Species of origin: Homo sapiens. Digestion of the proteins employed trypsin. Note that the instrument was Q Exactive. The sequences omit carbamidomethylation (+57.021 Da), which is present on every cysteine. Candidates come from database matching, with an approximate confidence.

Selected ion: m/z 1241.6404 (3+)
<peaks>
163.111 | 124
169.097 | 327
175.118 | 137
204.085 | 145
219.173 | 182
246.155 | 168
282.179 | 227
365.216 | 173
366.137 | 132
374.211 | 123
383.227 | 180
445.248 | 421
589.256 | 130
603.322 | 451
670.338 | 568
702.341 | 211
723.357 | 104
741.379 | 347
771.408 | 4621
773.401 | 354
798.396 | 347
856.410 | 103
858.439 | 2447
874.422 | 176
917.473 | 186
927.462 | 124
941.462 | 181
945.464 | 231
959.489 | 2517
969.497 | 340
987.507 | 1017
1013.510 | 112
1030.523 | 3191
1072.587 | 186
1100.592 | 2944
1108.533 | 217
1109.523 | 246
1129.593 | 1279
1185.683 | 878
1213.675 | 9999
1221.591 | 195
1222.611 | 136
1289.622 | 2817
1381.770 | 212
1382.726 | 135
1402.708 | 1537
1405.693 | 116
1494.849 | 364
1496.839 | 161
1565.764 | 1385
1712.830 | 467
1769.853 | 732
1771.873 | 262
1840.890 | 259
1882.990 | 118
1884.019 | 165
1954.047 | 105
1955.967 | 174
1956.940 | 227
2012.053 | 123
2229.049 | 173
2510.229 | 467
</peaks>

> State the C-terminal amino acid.
Arginine, written R.

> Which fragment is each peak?
175.118 (y1+), 246.155 (y2+), 374.211 (y3+), 445.248 (y4+), 603.322 (y6+), 771.408 (y8+), 858.439 (y9+), 959.489 (y10+), 1030.523 (y11+), 1129.593 (y12+), 1289.622 (y13+), 1402.708 (y14+), 1565.764 (y15+), 1712.830 (y16+), 1769.853 (y17+), 1840.890 (y18+), 2229.049 (y22+), 2510.229 (y25+), 589.256 (b5+), 702.341 (b6+), 874.422 (b8+), 987.507 (b9+), 1100.592 (b10+), 1213.675 (b11+), 1381.770 (b13+), 1494.849 (b14+), 1882.990 (b18+), 1954.047 (b19+), 1382.726 (b26++), 856.410 (b8-H2O+), 969.497 (b9-H2O+), 1185.683 (a11+), 169.097 (int. PA), 282.179 (int. IPA), 383.227 (int. PAIT)

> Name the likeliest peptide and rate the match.
SERTDIATLLIPAITTADAGFYLCVATSPAGTAQAR
Certainty: very strong

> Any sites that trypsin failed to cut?
It contains 1, located after R3.

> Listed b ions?
b5, b6, b8, b9, b10, b11, b13, b14, b18, b19 and b26.

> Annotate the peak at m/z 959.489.
m/z 959.489 = y10+; the last 10 residues (TSPAGTAQAR), charge 1+.

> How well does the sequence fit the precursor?
The error is +0.2 ppm relative to the theoretical m/z of 1241.6401.